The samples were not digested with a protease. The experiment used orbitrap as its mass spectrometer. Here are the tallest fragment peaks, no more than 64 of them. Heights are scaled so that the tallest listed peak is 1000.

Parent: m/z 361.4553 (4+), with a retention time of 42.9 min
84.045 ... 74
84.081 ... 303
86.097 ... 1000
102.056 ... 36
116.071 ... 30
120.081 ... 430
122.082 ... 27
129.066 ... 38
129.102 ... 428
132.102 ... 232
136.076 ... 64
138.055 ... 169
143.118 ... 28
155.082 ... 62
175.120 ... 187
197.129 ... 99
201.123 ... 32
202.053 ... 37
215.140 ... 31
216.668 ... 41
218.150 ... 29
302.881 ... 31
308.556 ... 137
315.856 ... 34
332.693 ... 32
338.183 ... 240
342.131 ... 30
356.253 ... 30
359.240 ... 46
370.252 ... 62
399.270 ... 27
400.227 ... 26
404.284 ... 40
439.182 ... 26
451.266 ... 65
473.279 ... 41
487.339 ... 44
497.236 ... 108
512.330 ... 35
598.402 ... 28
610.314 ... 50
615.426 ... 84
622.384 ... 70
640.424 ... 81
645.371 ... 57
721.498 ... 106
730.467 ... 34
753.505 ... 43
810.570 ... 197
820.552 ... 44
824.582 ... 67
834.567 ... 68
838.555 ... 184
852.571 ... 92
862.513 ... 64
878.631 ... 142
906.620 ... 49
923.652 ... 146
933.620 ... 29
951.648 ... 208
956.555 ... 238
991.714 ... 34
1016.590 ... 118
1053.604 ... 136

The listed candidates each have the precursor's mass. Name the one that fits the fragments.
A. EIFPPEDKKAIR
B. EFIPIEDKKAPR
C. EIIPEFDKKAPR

A, which is EIFPPEDKKAIR. Matched ions (b and y): 7 for A, 3 for B and 1 for C.

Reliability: 0.99
Matched peaks: 84.045 [Imm-E-H2O] | 84.081 [Imm-K-NH3] | 86.097 [Imm-L/I] | 102.056 [a1] | 120.081 [Imm-F] | 175.120 [y1] | 215.140 [a2] | 342.131 [int. PED] | 359.240 [y3] | 439.182 [int. PPED] | 487.339 [y4] | 598.402 [y5-NH3] | 615.426 [y5] | 730.467 [y6] | 956.555 [y8] | 1053.604 [y9]